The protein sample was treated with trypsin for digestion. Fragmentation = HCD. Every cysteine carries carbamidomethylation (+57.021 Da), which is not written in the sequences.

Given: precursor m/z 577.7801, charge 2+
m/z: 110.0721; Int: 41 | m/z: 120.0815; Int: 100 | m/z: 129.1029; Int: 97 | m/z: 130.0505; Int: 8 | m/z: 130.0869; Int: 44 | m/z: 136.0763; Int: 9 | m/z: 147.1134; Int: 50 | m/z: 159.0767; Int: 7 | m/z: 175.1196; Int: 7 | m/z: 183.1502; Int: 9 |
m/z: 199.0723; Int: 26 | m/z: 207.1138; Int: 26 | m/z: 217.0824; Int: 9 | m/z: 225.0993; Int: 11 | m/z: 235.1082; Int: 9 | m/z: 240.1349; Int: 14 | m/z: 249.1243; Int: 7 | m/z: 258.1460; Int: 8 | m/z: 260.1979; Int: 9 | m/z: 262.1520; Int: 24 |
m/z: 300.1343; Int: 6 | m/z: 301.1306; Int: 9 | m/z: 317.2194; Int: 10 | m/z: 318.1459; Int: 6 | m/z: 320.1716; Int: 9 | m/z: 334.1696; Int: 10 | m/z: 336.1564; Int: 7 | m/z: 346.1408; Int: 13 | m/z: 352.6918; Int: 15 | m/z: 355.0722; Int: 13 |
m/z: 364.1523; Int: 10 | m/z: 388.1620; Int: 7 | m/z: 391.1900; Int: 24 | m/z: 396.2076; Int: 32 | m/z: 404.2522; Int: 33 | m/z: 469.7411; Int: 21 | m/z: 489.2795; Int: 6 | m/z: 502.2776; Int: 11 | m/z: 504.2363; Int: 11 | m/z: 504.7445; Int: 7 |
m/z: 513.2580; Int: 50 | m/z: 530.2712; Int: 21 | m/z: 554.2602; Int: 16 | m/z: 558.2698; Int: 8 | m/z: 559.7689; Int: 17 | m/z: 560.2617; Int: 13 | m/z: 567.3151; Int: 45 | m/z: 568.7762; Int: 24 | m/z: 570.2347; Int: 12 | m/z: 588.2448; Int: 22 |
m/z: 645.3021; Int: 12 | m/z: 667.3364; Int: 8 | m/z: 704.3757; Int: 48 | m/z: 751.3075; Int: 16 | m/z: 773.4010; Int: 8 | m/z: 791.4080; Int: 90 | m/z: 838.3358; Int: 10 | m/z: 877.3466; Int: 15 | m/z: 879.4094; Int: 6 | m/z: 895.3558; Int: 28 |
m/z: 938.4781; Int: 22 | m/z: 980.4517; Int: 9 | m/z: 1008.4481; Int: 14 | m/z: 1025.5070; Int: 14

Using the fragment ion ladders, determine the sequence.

Precursor (2+) at m/z 577.7801: neutral mass 1153.546 Da.

Reading the y ions from the C-terminus, with water plus a proton (19.018) as the start:
y1 147.1134: +128.0956 = K
y2 260.1979: +113.0845 = L/I
y3 317.2194: +57.0215 = G
y4 404.2522: +87.0328 = S
y5 567.3151: +163.0629 = Y
y6 704.3757: +137.0606 = H
y7 791.4080: +87.0323 = S
y8 938.4781: +147.0701 = F
y9 1025.5070: +87.0289 = S
What remains between the final y ion and the whole peptide (MH+)? 129.05 = perhaps E

Stepping through the b ions from the N-terminus, beginning from a proton (1.007):
b1 130.0505: +129.0432 = perhaps E
b2 217.0824: +87.0319 = S
b3 364.1523: +147.0699 = F
b5 588.2448: +224.0925 = a gap that could be H + S
b6 751.3075: +163.0627 = Y
b7 838.3358: +87.0283 = S
b8 895.3558: +57.0200 = G
b9 1008.4481: +113.0923 = L/I
How far from the last b ion to MH+ minus water? 128.09 = K

From these steps alone: [129.0432]SFSHYSGLK. Mass does not tell L from I, so L stands for either.

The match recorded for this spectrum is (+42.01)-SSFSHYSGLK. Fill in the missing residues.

129.0432 Da is (+42.01)-S, whose residues add up to 129.043.
Total: 1153.540 Da calculated, 1153.546 Da from the precursor.

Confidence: 99%
Ion assignments:
immonium H 110.07
immonium F 120.08
y_1-18 129.10
b_1 130.05
y_1-17 130.09
immonium Y 136.08
y_1 147.11
b_2-18 199.07
internal-SF-28 207.11
b_2 217.08
internal-SH 225.10
internal-SF 235.11
internal-SGL-18 240.13
internal-SGL 258.15
y_2 260.20
internal-HY 301.13
y_3 317.22
a_3 336.16
b_3-18 346.14
y_6^2 352.69
b_3 364.15
internal-SHY 388.16
y_7^2 396.21
y_4 404.25
y_8^2 469.74
y_9-17^2 504.74
y_9^2 513.26
y_5 567.32
precursor-18^2 568.78
b_5-18 570.23
b_5 588.24
y_6 704.38
b_6 751.31
y_7-18 773.40
y_7 791.41
b_7 838.34
b_8-18 877.35
b_8 895.36
y_8 938.48
a_9 980.45
b_9 1008.45
y_9 1025.51